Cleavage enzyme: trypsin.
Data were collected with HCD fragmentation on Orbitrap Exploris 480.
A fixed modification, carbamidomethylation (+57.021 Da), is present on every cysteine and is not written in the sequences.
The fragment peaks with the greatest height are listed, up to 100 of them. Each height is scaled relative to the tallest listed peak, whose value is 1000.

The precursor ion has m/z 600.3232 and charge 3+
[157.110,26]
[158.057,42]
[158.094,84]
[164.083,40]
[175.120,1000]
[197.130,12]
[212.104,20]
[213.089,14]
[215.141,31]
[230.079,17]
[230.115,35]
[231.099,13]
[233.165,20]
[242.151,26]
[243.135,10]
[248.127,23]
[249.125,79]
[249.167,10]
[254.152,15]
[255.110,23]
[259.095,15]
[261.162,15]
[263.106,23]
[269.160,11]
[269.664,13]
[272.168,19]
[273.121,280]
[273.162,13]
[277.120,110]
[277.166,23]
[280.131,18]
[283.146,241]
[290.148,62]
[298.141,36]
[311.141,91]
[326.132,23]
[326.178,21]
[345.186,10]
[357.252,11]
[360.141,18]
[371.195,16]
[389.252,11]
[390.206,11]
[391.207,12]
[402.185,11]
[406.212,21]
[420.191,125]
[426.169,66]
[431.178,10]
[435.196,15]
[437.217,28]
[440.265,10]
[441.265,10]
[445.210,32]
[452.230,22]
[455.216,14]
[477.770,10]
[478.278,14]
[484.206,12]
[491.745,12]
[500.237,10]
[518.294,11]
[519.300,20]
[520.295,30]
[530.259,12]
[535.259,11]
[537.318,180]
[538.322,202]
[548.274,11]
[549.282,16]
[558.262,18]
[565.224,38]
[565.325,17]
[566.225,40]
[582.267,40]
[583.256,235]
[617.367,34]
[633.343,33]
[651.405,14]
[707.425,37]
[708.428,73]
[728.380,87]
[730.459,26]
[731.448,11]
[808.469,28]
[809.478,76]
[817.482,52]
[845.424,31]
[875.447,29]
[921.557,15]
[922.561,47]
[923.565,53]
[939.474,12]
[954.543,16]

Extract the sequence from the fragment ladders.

The 3+ precursor ion, m/z 600.3232, has neutral mass 1797.948 Da.

For the y series, read from the C-terminus and start from water plus a proton (19.018):
y1 175.120: +156.102 = R
y3 389.252: +214.132 = a gap consistent with L/I + T
y4 518.294: +129.042 = E
y5 617.367: +99.073 = V
y6 730.459: +113.092 = L/I
y7 817.482: +87.023 = S
y8 954.543: +137.061 = H
From the end of the y ladder to the whole peptide (MH+): 844.41 = an unassigned stretch

Stepping through the b ions from the N-terminus, beginning from a proton (1.007):
b1 164.083: +163.076 = possibly Y
b2 277.166: +113.083 = L/I
b3 406.212: +129.046 = E
b4 519.300: +113.088 = L/I
b5 633.343: +114.043 = N
b7 845.424: +212.081 = a gap consistent with D + P

The steps fix [163.076 Da]LELN[212.081 Da]HSLVE[214.132 Da]R, where a mass stands for residues that they leave open. Each L may be isoleucine.

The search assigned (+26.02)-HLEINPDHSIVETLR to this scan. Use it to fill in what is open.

163.076 Da is (+26.02)-H, whose residues add up to 163.075.
212.081 Da is PD, whose residues add up to 212.080.
214.132 Da is TL, whose residues add up to 214.132.
Whole peptide: calculated 1797.937 Da, measured 1797.948.

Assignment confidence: 90%
Interpreted peaks: 175.120 [y(1)+] | 389.252 [y(3)+] | 518.294 [y(4)+] | 617.367 [y(5)+] | 730.459 [y(6)+] | 817.482 [y(7)+] | 954.543 [y(8)+] | 477.770 [y(8)++] | 164.083 [b(1)+] | 277.166 [b(2)+] | 406.212 [b(3)+] | 519.300 [b(4)+] | 633.343 [b(5)+] | 845.424 [b(7)+] | 491.745 [b(8)++] | 535.259 [b(9)++] | 157.110 [y(1)-H2O+] | 158.094 [y(1)-NH3+]